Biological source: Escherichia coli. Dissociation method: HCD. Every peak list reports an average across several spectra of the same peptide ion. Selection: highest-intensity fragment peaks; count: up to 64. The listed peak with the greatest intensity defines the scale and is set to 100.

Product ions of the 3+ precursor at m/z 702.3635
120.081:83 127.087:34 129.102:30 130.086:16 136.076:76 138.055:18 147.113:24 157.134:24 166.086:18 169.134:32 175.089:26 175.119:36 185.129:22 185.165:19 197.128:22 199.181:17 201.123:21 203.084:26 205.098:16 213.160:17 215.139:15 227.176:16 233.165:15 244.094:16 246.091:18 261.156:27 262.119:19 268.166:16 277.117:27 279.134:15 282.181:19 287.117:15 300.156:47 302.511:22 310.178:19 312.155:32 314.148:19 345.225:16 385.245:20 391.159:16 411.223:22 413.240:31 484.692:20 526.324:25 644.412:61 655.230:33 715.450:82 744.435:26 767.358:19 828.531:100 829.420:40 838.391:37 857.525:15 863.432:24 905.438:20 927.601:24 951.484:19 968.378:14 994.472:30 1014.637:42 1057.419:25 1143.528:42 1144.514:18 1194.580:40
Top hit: IADIIISDNQAIADYVENK 0.99
Mods: none
Elemental formula: C92H149N23O33
Theoretical neutral mass: 2104.0688 Da
Assignments:
y1 147.113
y2 261.156
y6 767.358
y7 838.391
y8 951.484
b2 185.129
b3 300.156
b4 413.240
b5 526.324
y1-H2O 129.102
y1-NH3 130.086
a2 157.134
a4 385.245
NQA internal 314.148
immonium Y 136.076